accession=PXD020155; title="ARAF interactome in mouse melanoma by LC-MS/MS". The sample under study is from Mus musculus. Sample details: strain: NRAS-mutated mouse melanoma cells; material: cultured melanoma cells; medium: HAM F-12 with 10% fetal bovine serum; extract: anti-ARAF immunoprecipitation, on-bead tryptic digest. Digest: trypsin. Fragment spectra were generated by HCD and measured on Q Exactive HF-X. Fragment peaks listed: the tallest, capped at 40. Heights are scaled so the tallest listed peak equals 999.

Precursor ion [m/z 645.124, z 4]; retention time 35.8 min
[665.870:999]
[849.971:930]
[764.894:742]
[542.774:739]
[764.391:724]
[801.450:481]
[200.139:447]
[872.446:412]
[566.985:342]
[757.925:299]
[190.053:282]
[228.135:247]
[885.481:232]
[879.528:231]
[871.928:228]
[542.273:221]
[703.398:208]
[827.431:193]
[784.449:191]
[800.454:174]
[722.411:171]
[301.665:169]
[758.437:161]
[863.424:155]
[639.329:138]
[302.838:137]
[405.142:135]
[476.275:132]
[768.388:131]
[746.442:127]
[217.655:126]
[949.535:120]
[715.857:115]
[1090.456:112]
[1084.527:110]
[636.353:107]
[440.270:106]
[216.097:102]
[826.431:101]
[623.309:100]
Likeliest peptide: NLNKPIKAPSALPPRLQHPSSGVR
Probability correct: 90%
PTMs: none
Chemical formula: C114H193N37O31
Share of listed intensity explained: 46%
Bonds covered: 10 of 23
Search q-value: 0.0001
Precursor neutral mass: 2576.467 Da
Marked peaks:
a2	200.14
b2	228.14
y6^2	301.67
b8^2	440.27
y16^3	566.99
y12^2	665.87
y20^3	703.40
y13^2	722.41
y14^2	757.93
y15^2	801.45
y16^2	849.97
b8	879.53
y17^2	885.48
y18^2	949.54